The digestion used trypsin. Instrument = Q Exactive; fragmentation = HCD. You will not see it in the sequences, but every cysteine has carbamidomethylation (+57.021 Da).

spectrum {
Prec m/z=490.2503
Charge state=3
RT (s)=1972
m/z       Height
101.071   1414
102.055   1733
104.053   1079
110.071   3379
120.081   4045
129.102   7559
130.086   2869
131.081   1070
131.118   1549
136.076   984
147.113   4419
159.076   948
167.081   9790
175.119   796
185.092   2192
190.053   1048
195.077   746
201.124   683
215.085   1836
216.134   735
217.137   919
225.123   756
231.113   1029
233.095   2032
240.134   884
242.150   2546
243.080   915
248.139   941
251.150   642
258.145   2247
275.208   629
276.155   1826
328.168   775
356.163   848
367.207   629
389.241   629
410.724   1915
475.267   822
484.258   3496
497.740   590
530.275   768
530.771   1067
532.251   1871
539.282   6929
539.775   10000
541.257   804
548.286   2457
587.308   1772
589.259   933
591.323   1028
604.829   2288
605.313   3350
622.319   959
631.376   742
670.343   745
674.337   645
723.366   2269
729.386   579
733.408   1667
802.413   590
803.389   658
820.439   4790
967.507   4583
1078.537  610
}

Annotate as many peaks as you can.
  147.113 y1
  276.155 y2
  389.241 y3
  605.313 y5
  733.408 y6
  367.207 y6(2+)
  820.439 y7
  410.724 y7(2+)
  967.507 y8
  484.258 y8(2+)
  548.286 y9(2+)
  604.829 y10(2+)
  670.343 y11(2+)
  129.102 y1-H2O
  130.086 y1-NH3
  258.145 y2-H2O
  587.308 y5-H2O
  1078.537 y9-NH3
  539.282 y9-H2O(2+)
  539.775 y9-NH3(2+)
  243.080 b2-H2O
  356.163 b3-H2O
  102.055 a1
  233.095 a2
  216.134 internal SK
  242.150 internal IQ
  101.071 immonium Q
  104.053 immonium M
  120.081 immonium F

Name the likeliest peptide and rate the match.
1) EMIQFSKDTLEK, 99%

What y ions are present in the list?
y1, y2, y3, y5, y6, y7, y8, y9, y10 and y11.